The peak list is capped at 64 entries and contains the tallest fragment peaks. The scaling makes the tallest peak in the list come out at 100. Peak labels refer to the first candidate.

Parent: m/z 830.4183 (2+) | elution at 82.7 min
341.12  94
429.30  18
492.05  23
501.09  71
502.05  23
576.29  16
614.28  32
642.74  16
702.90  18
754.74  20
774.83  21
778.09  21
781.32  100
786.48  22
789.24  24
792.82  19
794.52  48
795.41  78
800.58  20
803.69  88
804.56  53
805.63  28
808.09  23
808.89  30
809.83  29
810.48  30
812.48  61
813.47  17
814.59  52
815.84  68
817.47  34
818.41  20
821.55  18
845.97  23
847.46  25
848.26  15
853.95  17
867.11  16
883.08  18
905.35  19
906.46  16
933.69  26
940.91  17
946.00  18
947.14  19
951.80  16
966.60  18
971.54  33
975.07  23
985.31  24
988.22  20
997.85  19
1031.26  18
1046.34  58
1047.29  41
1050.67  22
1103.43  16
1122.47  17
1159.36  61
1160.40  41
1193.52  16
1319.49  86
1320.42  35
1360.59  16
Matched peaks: 341.12 is y3+ +PPK | 501.09 is y4+ +C[Carbamidomethyl] | 614.28 is y5+ +L | 971.54 is y8+ +EEV | 1360.59 is y11+ +EFL | 429.30 is b3+ +[Carbamidomethyl]-IEE | 576.29 is b4+ +F | 947.14 is b7+ +LEE | 1046.34 is b8+ +V | 1159.36 is b9+ +L | 1319.49 is b10+ +C[Carbamidomethyl] | 821.55 is parent-H2O++ | 502.05 is y4+ M+1 | 1047.29 is b8+ M+1 | 1160.40 is b9+ M+1 | 1320.42 is b10+ M+1
Ranking:
* [Carbamidomethyl]-IEEFLEEVLC[Carbamidomethyl]PPK (medium, 75%)
* something else (very low, 25%)

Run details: Peptides were produced with trypsin as the protease. MS/MS fragmentation: CID. Expect fragment mass errors of up to 0.5 m/z.